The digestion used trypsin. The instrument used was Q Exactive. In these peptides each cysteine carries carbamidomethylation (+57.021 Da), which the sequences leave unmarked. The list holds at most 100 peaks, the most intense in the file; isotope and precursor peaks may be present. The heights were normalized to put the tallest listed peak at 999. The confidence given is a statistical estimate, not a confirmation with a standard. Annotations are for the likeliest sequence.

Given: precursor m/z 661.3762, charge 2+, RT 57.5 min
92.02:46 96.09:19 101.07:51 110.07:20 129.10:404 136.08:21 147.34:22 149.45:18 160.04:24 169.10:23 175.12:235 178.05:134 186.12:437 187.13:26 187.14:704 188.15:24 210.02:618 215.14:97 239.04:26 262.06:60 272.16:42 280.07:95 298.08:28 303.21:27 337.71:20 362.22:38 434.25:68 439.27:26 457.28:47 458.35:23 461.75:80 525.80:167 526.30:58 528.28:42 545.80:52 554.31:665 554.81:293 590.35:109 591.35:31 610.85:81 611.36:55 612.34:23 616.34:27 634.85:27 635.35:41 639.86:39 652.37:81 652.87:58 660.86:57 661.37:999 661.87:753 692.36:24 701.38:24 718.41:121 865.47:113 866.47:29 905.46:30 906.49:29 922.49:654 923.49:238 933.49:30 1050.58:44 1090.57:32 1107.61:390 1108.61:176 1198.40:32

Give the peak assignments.
y1 at 175.12, y2 at 303.21, y3 at 434.25, y5 at 590.35, y6 at 718.41, y7 at 865.47, y8 at 922.49, y8 2+ at 461.75, y9 at 1050.58, y9 2+ at 525.80, y10 at 1107.61, y10 2+ at 554.31, y11 2+ at 610.85, b2 at 215.14, b3 at 272.16, b5 at 457.28, y6-NH3 at 701.38, y8-NH3 at 905.46, y10-NH3 at 1090.57, y10-NH3 2+ at 545.80, b5-H2O at 439.27, a2 at 187.14, precursor-H2O 2+ at 652.37, precursor 2+ at 661.37, internal-GK at 186.12, Q immonium at 101.07, internal-GK isotope at 187.13, a2 isotope at 188.15, y9 2+ isotope at 526.30, y10 2+ isotope at 554.81, y5 isotope at 591.35, y11 2+ isotope at 611.36, precursor-H2O 2+ isotope at 652.87, precursor 2+ isotope at 661.87, y7 isotope at 866.47, y8 isotope at 923.49, y10 isotope at 1108.61

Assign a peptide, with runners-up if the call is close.
TIGKGFQGVMKR (0.99)